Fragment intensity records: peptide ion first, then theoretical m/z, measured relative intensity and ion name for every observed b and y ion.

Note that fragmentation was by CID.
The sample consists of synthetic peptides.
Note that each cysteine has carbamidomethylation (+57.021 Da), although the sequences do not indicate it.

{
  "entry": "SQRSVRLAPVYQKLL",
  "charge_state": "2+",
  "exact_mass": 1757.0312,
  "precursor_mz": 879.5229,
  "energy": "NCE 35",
  "ms2": [[1386.847, 14, "y12"], [1385.765, 3, "b12"], [1299.815, 4, "y11"], [1200.746, 1, "y10"], [1094.643, 4, "b10"], [1044.645, 5, "y9"], [931.561, 6, "y8"], [898.522, 3, "b8"], [860.524, 13, "y7"], [836.007, 17, "y14^2+"], [827.485, 9, "b7"], [813.976, 63, "b14^2+"], [771.978, 11, "y13^2+"], [763.471, 7, "y6"], [757.434, 100, "b13^2+"], [714.401, 13, "b6"], [693.386, 19, "b12^2+"], [664.403, 4, "y5"], [650.411, 4, "y11^2+"], [629.357, 7, "b11^2+"], [600.877, 4, "y10^2+"], [558.299, 7, "b5"], [547.825, 5, "b10^2+"], [501.340, 3, "y4"], [498.291, 3, "b9^2+"], [459.231, 3, "b4"], [449.764, 2, "b8^2+"], [430.766, 4, "y7^2+"], [414.246, 4, "b7^2+"], [373.281, 4, "y3"], [372.199, 5, "b3"]]
}

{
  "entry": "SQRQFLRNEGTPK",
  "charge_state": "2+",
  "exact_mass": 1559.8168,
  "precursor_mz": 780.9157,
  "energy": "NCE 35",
  "ms2": [[1414.719, 1, "b12"], [1317.666, 4, "b11"], [1216.618, 2, "b10"], [1189.632, 8, "y10"], [1159.597, 9, "b9"], [1061.574, 11, "y9"], [1030.554, 8, "b8"], [916.511, 10, "b7"], [914.505, 2, "y8"], [801.421, 6, "y7"], [760.410, 67, "b6"], [737.400, 47, "y12^2+"], [707.863, 64, "b12^2+"], [673.370, 21, "y11^2+"], [659.337, 29, "b11^2+"], [647.326, 9, "b5"], [645.320, 24, "y6"], [608.813, 9, "b10^2+"], [595.320, 2, "y10^2+"], [580.302, 100, "b9^2+"], [531.277, 5, "y5"], [515.781, 11, "b8^2+"], [500.258, 4, "b4"], [458.759, 9, "b7^2+"], [402.235, 6, "y4"], [372.199, 12, "b3"], [244.166, 11, "y2"]]
}

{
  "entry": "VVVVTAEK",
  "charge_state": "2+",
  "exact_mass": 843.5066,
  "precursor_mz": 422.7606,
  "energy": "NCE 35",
  "ms2": [[745.445, 3, "y7"], [646.377, 100, "y6"], [547.309, 14, "y5"], [448.240, 4, "y4"], [397.281, 2, "b4"], [347.193, 1, "y3"], [323.692, 3, "y6^2+"], [298.213, 6, "b3"], [199.144, 30, "b2"]]
}

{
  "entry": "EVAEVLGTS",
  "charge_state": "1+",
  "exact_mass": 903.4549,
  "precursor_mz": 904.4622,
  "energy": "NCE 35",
  "ms2": [[799.420, 100, "b8"], [698.372, 21, "b7"], [676.351, 5, "y7"], [641.350, 24, "b6"], [605.314, 4, "y6"], [528.266, 12, "b5"], [476.271, 2, "y5"], [429.198, 2, "b4"], [300.155, 3, "b3"]]
}

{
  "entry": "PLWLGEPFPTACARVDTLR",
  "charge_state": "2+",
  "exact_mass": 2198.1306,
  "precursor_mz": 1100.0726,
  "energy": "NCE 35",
  "ms2": [[1911.942, 2, "b17"], [1810.895, 97, "b16"], [1802.922, 1, "y16"], [1695.868, 4, "b15"], [1689.838, 4, "y15"], [1596.799, 5, "b14"], [1503.774, 29, "y13"], [1440.698, 2, "b13"], [1406.721, 2, "y12"], [1259.652, 9, "y11"], [1209.630, 2, "b11"], [1162.600, 2, "y10"], [1138.593, 2, "b10"], [1061.552, 5, "y9"], [1051.546, 10, "y18^2+"], [1037.546, 4, "b9"], [1013.017, 2, "b18^2+"], [995.004, 22, "y17^2+"], [990.515, 4, "y8"], [956.475, 3, "b17^2+"], [940.493, 6, "b8"], [905.951, 2, "b16^2+"], [901.965, 7, "y16^2+"], [848.437, 1, "b15^2+"], [845.422, 13, "y15^2+"], [830.484, 3, "y7"], [816.912, 5, "y14^2+"], [798.903, 2, "b14^2+"], [793.424, 2, "b7"], [752.390, 100, "y13^2+"], [703.864, 2, "y12^2+"], [696.372, 14, "b6"], [630.330, 5, "y11^2+"], [603.346, 4, "y5"], [567.329, 3, "b5"], [510.307, 9, "b4"], [504.278, 5, "y4"], [397.223, 13, "b3"], [389.251, 44, "y3"]]
}

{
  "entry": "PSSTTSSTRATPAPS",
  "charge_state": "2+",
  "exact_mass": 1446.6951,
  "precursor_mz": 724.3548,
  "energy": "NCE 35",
  "ms2": [[1350.650, 2, "y14"], [1263.618, 2, "y13"], [1245.607, 87, "b13"], [1176.585, 2, "y12"], [1174.570, 4, "b12"], [1077.517, 100, "b11"], [1075.538, 14, "y11"], [976.469, 19, "b10"], [974.490, 10, "y10"], [905.432, 9, "b9"], [887.458, 15, "y9"], [800.426, 9, "y8"], [699.378, 4, "y7"], [675.828, 75, "y14^2+"], [671.833, 39, "b14^2+"], [623.307, 46, "b13^2+"], [588.796, 11, "y12^2+"], [587.789, 6, "b12^2+"], [543.277, 2, "y6"], [539.262, 19, "b11^2+"], [538.273, 11, "y11^2+"], [487.749, 6, "y10^2+"], [474.219, 4, "b5"], [472.240, 4, "y5"], [371.193, 24, "y4"], [272.124, 2, "b3"]]
}

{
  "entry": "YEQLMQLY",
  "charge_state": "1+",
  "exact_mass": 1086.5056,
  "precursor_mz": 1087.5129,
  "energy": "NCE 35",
  "ms2": [[906.439, 100, "b7"], [795.407, 8, "y6"], [793.355, 28, "b6"], [667.348, 2, "y5"], [665.296, 17, "b5"], [554.264, 3, "y4"], [534.256, 7, "b4"], [423.224, 1, "y3"], [421.172, 5, "b3"]]
}